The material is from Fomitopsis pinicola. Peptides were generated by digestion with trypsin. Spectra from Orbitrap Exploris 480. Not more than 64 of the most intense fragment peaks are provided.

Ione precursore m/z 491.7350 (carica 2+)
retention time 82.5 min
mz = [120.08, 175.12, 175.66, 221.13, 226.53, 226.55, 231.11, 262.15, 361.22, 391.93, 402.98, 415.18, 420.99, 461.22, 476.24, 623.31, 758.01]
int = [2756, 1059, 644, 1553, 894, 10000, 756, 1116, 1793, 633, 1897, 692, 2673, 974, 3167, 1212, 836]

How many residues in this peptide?
A total of 8 residues.

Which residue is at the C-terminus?
Arginine, R.

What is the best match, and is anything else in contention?
(-17.03)-QFTFDVSR 99%

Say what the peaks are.
m/z 120.08: imm(F)
m/z 175.12: y1
m/z 231.11: a2
m/z 262.15: y2
m/z 361.22: y3
m/z 476.24: y4
m/z 623.31: y5

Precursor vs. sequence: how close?
The calculated m/z equals 491.7351; accordingly, the error equals -0.2 ppm.

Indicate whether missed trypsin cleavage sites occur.
No missed cleavages.